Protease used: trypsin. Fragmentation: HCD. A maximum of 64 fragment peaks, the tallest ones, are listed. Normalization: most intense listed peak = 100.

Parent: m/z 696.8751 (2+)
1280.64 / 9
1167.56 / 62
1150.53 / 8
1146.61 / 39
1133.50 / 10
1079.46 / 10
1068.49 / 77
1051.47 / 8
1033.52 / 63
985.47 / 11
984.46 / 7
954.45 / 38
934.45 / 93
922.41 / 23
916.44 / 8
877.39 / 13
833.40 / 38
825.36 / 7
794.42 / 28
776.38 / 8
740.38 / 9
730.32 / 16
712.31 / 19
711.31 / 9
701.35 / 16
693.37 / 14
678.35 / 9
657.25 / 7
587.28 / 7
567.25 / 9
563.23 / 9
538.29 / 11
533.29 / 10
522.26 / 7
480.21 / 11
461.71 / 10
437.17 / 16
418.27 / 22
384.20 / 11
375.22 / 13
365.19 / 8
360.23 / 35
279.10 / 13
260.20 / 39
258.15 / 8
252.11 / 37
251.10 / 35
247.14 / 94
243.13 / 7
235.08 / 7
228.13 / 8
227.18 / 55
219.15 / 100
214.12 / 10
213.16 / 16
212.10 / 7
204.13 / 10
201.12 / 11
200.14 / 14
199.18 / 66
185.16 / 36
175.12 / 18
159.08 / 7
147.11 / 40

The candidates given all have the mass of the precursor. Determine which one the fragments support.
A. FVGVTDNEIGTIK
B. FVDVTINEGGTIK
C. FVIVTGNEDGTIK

C. The matched b and y ions number 5 for A, 5 for B and 11 for C.

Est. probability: 99%
Assigned peaks:
147.11 → y1
260.20 → y2
418.27 → y4
533.29 → y5
776.38 → y7
833.40 → y8
934.45 → y9
1033.52 → y10
1146.61 → y11
247.14 → b2
360.23 → b3
916.44 → y9-H2O
219.15 → a2
258.15 → int VTG